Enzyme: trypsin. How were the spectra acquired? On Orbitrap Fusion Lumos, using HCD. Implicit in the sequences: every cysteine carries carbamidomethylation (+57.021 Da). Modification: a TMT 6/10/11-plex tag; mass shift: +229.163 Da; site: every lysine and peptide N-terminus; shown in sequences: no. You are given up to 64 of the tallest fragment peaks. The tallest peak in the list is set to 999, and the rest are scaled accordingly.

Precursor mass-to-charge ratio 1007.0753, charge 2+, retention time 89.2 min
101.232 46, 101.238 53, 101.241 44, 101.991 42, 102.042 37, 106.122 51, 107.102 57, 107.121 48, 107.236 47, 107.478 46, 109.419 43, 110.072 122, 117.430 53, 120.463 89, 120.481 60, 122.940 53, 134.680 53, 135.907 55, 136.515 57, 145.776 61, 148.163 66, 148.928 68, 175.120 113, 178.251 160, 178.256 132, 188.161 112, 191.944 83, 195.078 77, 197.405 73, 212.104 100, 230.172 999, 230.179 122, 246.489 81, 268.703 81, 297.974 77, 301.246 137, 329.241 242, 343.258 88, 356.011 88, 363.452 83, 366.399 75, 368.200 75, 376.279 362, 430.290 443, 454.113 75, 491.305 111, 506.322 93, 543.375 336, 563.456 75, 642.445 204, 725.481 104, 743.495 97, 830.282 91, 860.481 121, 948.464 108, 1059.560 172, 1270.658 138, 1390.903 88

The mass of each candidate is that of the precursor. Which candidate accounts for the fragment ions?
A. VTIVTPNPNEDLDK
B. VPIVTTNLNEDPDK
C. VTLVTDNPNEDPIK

The answer is A, VTIVTPNPNEDLDK. Matched b and y ions: 9 for A, 4 for B and 7 for C.

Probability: 99%
Matched peaks:
* 230.17 = intact tag
* 301.25 = a1
* 329.24 = b1
* 376.28 = y1
* 430.29 = b2
* 491.31 = y2
* 543.38 = b3
* 642.45 = b4
* 725.48 = b5-H2O
* 743.50 = b5
* 1059.56 = y7
* 1270.66 = y9